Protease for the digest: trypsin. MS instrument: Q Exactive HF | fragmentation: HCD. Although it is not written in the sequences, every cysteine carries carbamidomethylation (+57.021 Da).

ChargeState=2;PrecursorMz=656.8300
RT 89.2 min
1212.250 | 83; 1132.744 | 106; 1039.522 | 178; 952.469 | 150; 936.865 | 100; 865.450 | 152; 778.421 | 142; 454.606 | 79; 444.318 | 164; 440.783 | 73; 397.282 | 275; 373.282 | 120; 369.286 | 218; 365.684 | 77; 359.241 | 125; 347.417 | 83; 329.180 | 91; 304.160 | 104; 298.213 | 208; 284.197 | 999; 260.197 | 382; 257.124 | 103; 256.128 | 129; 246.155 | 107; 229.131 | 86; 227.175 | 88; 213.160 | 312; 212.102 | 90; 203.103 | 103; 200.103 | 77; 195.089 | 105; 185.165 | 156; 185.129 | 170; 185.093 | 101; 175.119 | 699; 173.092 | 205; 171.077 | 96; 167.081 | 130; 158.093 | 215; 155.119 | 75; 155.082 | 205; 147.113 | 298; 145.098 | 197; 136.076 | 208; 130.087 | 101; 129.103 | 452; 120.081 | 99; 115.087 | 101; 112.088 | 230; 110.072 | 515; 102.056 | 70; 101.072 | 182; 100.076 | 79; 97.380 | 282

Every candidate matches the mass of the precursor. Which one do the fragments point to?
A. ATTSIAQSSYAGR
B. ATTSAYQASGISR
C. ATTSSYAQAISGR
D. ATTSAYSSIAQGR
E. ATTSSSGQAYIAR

Best fit: E

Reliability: 99%
Fragment annotation:
y(1): 175.119
imm R-NH3: 112.088
y(1)-NH3: 158.093
imm Y: 136.076
b(2)-H2O: 155.082
b(2): 173.092
a(2): 145.098
imm Q: 101.072
y(10): 1039.522
y(8): 865.450
y(9): 952.469
y(7): 778.421
b(3)-H2O: 256.128
y(3): 359.241
y(2): 246.155
int. GQA: 257.124
y(2)-NH3: 229.131